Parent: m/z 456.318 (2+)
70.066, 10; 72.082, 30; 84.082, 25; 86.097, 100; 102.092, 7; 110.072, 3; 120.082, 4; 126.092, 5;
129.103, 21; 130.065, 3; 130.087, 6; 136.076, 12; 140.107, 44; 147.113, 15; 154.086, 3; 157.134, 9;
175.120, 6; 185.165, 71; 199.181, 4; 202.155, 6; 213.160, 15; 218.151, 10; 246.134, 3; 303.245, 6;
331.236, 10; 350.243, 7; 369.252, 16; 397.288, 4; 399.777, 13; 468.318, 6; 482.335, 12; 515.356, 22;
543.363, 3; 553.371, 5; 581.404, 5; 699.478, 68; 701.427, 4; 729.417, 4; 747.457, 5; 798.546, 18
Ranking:
#1 LVK(prop)K(prop)LAK - high, 90%
Formula: C44H82N10O10 | Explained intensity: 77% | Bond coverage: 6 of 6 | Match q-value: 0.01 | Stretches of unproven order: none
Interpreted peaks:
147.113 y1+
218.151 y2+
331.236 y3+
515.356 y4+
699.478 y5+
350.243 y5++
798.546 y6+
399.777 y6++
213.160 b2+
581.404 b4+
129.103 y1-H2O+
130.087 y1-NH3+
185.165 a2+
369.252 int(K(prop)K(prop))
468.318 int(VK(prop)K(prop))
482.335 int(K(prop)K(prop)L)
553.371 int(K(prop)K(prop)LA)
72.082 V immonium
84.082 K-NH3 immonium
86.097 L/I immonium

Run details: Sample species: Homo sapiens. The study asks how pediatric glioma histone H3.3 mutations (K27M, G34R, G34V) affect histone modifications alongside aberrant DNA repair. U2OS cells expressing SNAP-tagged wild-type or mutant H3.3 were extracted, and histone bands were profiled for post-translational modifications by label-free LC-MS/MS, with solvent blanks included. Sample conditions: strain: U2OS; material: cells (histone gel bands from total extract). Digestion was done with trypsin. The peptide ions were fragmented by HCD; the mass spectrometer was Q Exactive HF.